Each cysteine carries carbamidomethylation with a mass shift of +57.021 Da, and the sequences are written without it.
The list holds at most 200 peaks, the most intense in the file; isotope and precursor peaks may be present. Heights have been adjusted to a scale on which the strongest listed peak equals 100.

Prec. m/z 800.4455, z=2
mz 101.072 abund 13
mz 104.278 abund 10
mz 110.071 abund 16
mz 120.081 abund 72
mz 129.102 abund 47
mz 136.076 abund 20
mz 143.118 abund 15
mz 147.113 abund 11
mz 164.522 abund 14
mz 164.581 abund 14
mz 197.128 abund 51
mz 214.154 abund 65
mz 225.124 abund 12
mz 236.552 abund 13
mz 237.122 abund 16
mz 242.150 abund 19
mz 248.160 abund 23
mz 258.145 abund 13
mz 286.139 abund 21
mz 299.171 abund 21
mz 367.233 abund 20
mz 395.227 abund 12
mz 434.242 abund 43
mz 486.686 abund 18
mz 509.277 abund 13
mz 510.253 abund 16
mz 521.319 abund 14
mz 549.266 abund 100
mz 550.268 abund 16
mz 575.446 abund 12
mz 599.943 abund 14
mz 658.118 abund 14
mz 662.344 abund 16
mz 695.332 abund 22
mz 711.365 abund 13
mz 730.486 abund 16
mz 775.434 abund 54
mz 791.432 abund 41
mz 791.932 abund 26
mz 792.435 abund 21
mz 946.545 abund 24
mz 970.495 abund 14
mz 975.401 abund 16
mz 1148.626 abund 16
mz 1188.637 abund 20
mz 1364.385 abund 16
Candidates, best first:
- QLGLDQGILLN(deam)WTK: confident
Precursor mass error: +6.0 ppm | Bond coverage: 8 of 13 | From protein: Hexokinase-3 (HK3, P52790) | Organism: Homo sapiens | Neutral mass: 1598.876 Da
Assigned peaks: a1 (101.072) | y1-H2O (129.102) | y1 (147.113) | a2 (214.154) | b2-NH3 (225.124) | b2 (242.150) | y2 (248.160) | internal GLD (286.139) | b3 (299.171) | b4-NH3 (395.227) | y3 (434.242) | b5-NH3 (510.253) | y4 (549.266) | y4 isotope (550.268) | y5 (662.344) | b7-NH3 (695.332) | y6 (775.434) | precursor-H2O²⁺ (791.432) | precursor-H2O²⁺ isotope (791.932) | precursor-H2O²⁺ 2nd isotope (792.435) | b11-H2O (1148.626)

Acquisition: Biological source: Homo sapiens. Macrophage culture supernatants separated by size-exclusion centrifugation: 100 kDa retentate (extracellular vesicles) and 10 kDa-concentrated flow-through (rest-secretome); proteins digested and analysed by LC-MS/MS on a Q Exactive. Recorded for this sample: material: macrophage secretome; strain: primary macrophages; method: LC-MS/MS, Q Exactive. Proteins were cut into peptides with trypsin. Peptide fragmentation: HCD.